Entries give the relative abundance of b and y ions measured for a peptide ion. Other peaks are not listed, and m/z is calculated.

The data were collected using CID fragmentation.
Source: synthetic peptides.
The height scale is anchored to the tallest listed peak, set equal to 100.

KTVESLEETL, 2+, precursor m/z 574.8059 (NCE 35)
916.462 (100) b8,
509.259 (97) b9^2+,
1017.510 (67) b9,
787.420 (53) b7,
658.377 (47) b6,
458.261 (42) b4,
233.150 (36) y2,
491.235 (33) y4,
691.351 (25) y6,
362.192 (14) y3,
545.293 (14) b5,
820.393 (14) y7,
329.218 (11) b3,
604.319 (8) y5,
919.462 (6) y8

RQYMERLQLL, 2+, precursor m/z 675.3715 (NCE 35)
553.282 (100) b8^2+,
642.430 (86) y5,
708.313 (77) b5,
1193.635 (64) y9,
432.711 (59) b6^2+,
579.271 (45) b4,
1065.576 (45) y8,
609.824 (41) b9^2+,
245.186 (18) y2,
489.253 (18) b7^2+,
902.513 (18) y7,
448.230 (14) b3,
771.472 (14) y6,
285.167 (9) b2,
597.321 (9) y9^2+,
486.329 (5) y4,
864.414 (5) b6

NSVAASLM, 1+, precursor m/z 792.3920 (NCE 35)
643.341 (100) b7,
530.257 (35) b6,
443.225 (25) b5,
492.249 (22) y5,
591.317 (12) y6,
421.212 (8) y4,
301.151 (5) b3,
372.188 (5) b4,
678.349 (5) y7

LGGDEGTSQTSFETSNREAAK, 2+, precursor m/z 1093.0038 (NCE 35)
921.927 (100) y17^2+,
876.453 (40) y8,
857.406 (38) y16^2+,
1340.644 (32) y12,
1239.596 (30) y11,
1005.496 (22) y9,
1152.564 (19) y10,
775.406 (18) y7,
1555.735 (16) y14,
1007.951 (15) y19^2+,
1036.462 (12) y20^2+,
1019.951 (11) b20^2+,
1468.703 (9) y13,
979.440 (8) y18^2+,
688.374 (7) y6,
778.371 (7) y14^2+,
574.331 (5) y5,
828.895 (5) y15^2+,
946.411 (5) b10,
1309.554 (5) b13,
1713.804 (5) y16,
1896.821 (5) b18,
630.273 (4) b7,
845.364 (4) b9,
984.432 (4) b19^2+,
717.305 (3) b8,
884.393 (3) b17^2+,
1410.602 (3) b14,
1656.782 (3) y15,
1767.778 (3) b17,
418.230 (2) y4,
576.786 (2) y10^2+,
670.826 (2) y12^2+,
948.914 (2) b18^2+,
1033.443 (2) b11,
1180.512 (2) b12,
1497.634 (2) b15,
1967.858 (2) b19,
343.161 (1) b4,
472.204 (1) b5,
529.225 (1) b6,
734.855 (1) y13^2+,
1611.677 (1) b16

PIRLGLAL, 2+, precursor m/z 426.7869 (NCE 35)
361.240 (100) b7^2+,
721.472 (64) b7,
650.435 (55) b6,
642.430 (32) y6,
325.721 (23) b6^2+,
203.139 (22) y2,
367.245 (20) b3,
132.102 (13) y1,
537.351 (8) b5,
755.514 (7) y7,
480.329 (6) b4,
486.329 (6) y5,
211.144 (5) b2,
269.179 (3) b5^2+,
316.223 (1) y3

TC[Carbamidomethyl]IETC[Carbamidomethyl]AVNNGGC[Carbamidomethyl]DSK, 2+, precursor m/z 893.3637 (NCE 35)
851.331 (100) y8,
1282.515 (39) y12,
950.400 (38) y9,
1021.437 (32) y10,
1181.467 (31) y11,
935.396 (28) b8,
737.288 (25) y7,
623.245 (24) y6,
1411.558 (22) y13,
765.291 (21) b6,
836.328 (16) b7,
504.212 (14) b4,
1524.642 (13) y14,
566.224 (9) y5,
1163.482 (9) b10,
1552.583 (9) b14,
605.260 (8) b5,
1049.439 (8) b9,
375.170 (7) b3,
509.202 (7) y4,
762.825 (6) y14^2+,
349.172 (5) y3,
1220.503 (5) b11,
1437.556 (4) b13,
1639.615 (4) b15,
262.086 (2) b2,
1277.525 (2) b12,
641.761 (1) y12^2+

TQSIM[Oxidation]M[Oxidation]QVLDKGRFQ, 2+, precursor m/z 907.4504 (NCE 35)
635.362 (100) y5,
760.882 (58) b13^2+,
834.416 (42) b14^2+,
507.267 (33) y4,
750.389 (33) y6,
792.897 (25) y13^2+,
863.473 (25) y7,
1179.538 (25) b10,
962.542 (8) y8,
1237.636 (8) y10

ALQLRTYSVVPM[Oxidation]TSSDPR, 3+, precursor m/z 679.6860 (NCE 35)
906.399 (100) y8,
566.330 (64) b10^2+,
453.703 (58) y8^2+,
1131.652 (52) b10,
272.172 (49) y2,
883.443 (35) b16^2+,
516.795 (33) b9^2+,
1032.584 (32) b9,
503.237 (18) y9^2+,
552.771 (11) y10^2+,
1005.467 (9) y9,
662.310 (6) y6,
474.231 (5) y4,
561.263 (4) y5,
782.414 (4) b14^2+,
825.930 (4) b15^2+,
846.483 (4) b7,
596.287 (3) y11^2+,
738.898 (3) b13^2+,
933.515 (3) b8,
387.199 (2) y3,
467.261 (2) b8^2+,
614.856 (2) b11^2+,
926.965 (2) y16^2+,
931.969 (2) b17^2+,
582.372 (1) b5

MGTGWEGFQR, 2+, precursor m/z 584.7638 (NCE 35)
636.310 (100) y5,
507.267 (85) y4,
879.411 (47) y7,
490.733 (44) y8^2+,
822.389 (41) y6,
533.218 (18) b5,
662.260 (18) b6,
1037.480 (18) y9,
303.178 (12) y2,
450.246 (12) y3,
519.244 (12) y9^2+,
980.458 (12) y8,
290.117 (9) b3,
175.119 (6) y1,
411.698 (6) y6^2+,
440.209 (6) y7^2+,
994.409 (6) b9,
347.138 (3) b4

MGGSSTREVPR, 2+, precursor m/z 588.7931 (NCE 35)
905.415 (100) b9,
806.346 (97) b8,
371.240 (79) y3,
272.172 (45) y2,
500.283 (28) y4,
494.762 (22) y9^2+,
1002.467 (22) b10,
677.304 (17) b7,
523.273 (15) y10^2+,
175.119 (13) y1,
501.737 (9) b10^2+,
379.219 (8) y6^2+,
422.735 (8) y7^2+,
246.091 (6) b3,
189.069 (5) b2,
333.123 (5) b4,
466.251 (5) y8^2+,
757.432 (4) y6,
328.696 (3) y5^2+,
403.677 (2) b8^2+,
521.202 (2) b6,
656.384 (2) y5,
844.464 (2) y7,
1045.538 (2) y10,
453.211 (1) b9^2+

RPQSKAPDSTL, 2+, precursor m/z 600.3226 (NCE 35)
668.384 (100) b6,
532.261 (65) y5,
440.735 (52) b8^2+,
534.775 (34) b10^2+,
880.464 (23) b8,
484.251 (21) b9^2+,
254.161 (11) b2,
383.222 (11) b7^2+,
469.252 (10) b4,
382.220 (8) b3,
1043.537 (7) y10,
967.496 (6) b9,
233.150 (4) y2,
320.182 (3) y3,
473.746 (3) y9^2+,
522.272 (3) y10^2+,
765.437 (3) b7,
818.425 (3) y8,
731.393 (2) y7,
946.484 (2) y9

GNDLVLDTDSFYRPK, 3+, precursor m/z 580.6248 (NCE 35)
670.846 (100) y11^2+,
621.312 (99) y10^2+,
727.362 (74) b7,
784.901 (61) y13^2+,
564.770 (20) y9^2+,
355.703 (16) y5^2+,
499.251 (14) b5,
287.099 (13) b3,
400.267 (12) y3,
507.256 (6) y8^2+,
612.335 (3) b6,
172.072 (2) b2,
399.219 (2) y6^2+,
797.430 (1) y6